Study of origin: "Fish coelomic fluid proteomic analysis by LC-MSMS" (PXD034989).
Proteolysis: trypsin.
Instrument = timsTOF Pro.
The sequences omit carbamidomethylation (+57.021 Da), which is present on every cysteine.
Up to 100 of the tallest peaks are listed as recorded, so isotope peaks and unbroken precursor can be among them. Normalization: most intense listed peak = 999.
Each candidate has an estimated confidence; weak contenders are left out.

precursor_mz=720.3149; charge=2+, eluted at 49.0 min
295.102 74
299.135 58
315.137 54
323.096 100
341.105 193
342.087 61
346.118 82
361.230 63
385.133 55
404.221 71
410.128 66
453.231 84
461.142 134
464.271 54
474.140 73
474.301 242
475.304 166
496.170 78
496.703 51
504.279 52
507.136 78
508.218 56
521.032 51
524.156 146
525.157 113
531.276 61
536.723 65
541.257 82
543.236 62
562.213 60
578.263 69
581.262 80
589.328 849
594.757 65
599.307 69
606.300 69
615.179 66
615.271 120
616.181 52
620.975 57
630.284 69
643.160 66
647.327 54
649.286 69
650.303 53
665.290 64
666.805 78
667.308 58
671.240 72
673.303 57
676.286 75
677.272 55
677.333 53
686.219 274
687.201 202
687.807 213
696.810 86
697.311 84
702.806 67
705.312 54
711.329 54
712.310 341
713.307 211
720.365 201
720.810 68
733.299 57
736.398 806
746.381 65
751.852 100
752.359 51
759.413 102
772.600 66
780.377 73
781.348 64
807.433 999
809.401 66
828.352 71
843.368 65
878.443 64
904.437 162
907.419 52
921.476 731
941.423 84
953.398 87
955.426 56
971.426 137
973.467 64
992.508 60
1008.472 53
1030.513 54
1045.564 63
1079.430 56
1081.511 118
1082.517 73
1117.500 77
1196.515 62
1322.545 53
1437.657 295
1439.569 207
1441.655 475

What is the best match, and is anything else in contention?
ENDCNAFDLSVR
ID confidence: 99%
Next best: none

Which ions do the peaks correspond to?
- b3-H2O, 341.11
- b3-NH3, 342.09
- int(CNA), 346.12
- y7++, 404.22
- int(DCNA), 461.14
- y4, 474.30
- y9++, 541.26
- y5, 589.33
- b5-H2O, 615.18
- b5-H2O 13C, 616.18
- b6-H2O, 686.22
- b6-NH3, 687.20
- y6, 736.40
- y7, 807.43
- y8-NH3, 904.44
- y8, 921.48
- y9, 1081.51
- y9 13C, 1082.52
- y10, 1196.52

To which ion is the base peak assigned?
The signal at m/z 807.433 corresponds to y7, namely the last 7 residues (AFDLSVR), charge 1+.

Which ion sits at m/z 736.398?
The ion observed at m/z 736.398 is y6. It represents the last 6 residues (FDLSVR), charge 1+.